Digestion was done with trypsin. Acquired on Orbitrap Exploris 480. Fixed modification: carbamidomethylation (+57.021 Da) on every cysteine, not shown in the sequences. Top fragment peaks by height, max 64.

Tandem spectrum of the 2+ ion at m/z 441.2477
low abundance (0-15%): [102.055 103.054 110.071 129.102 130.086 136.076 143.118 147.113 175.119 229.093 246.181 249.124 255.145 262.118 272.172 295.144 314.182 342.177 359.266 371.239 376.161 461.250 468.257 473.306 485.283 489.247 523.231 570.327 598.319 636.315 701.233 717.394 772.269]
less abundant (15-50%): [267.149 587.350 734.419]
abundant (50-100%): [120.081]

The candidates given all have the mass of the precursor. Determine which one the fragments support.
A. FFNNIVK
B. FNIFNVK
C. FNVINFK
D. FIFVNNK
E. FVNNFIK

FFNNIVK, candidate A. Matched b and y ions per candidate: 9 for A, 5 for B, 3 for C, 2 for D and 2 for E.

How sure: very strong
Assignments:
147.113,y(1) +K
246.181,y(2) +V
359.266,y(3) +I
473.306,y(4) +N
587.350,y(5) +N
734.419,y(6) +F
295.144,b(2) +FF
523.231,b(4) +NN
636.315,b(5) +I
129.102,y(1)-H2O
130.086,y(1)-NH3
570.327,y(5)-NH3
717.394,y(6)-NH3
267.149,a(2)
229.093,internal-NN
262.118,internal-FN
342.177,internal-NNI
376.161,internal-FNN
489.247,internal-FNNI
120.081,immonium F